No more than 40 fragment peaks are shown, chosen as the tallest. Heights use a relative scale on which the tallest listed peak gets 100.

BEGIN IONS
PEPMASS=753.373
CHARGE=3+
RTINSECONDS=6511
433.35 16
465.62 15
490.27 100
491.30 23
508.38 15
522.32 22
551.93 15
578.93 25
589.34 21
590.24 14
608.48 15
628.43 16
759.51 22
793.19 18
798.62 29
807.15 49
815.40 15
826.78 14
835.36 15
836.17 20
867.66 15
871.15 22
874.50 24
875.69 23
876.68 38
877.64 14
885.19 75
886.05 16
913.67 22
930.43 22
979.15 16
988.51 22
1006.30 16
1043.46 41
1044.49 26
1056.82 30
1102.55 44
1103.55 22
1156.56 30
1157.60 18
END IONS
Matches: {"FHGSSVAEDLINNDIGVGGQTK": "99%"}
Modified residues: none | Share of listed intensity explained: 73% | Cleavages seen: 13 of 21 | Taxon: Bdellovibrio bacteriovorus
Peak identities:
433.35: y4
490.27: y5
589.34: y6
759.51: y8
874.50: y9
988.51: y10
1102.55: y11
551.93: y11++
608.48: y12++
815.40: b8
930.43: b9
465.62: b9++
1043.46: b10
522.32: b10++
1156.56: b11
578.93: b11++
807.15: b15++
835.36: b16++
885.19: b17++
913.67: b18++
1006.30: b20++
1056.82: b21++
491.30: y5 13C
1044.49: b10 13C
1103.55: y11 13C
1157.60: b11 13C

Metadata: Recorded for this sample: organism: Bdellovibrio bacteriovorus; material: cells; extract: sucrose gradient top fraction (soluble cytosolic proteins); method: LTQ Orbitrap Velos, CID, 120 min stepped gradient. Digestion: trypsin. Precursors were fragmented using CID. Expect fragment mass errors of up to 0.5 m/z.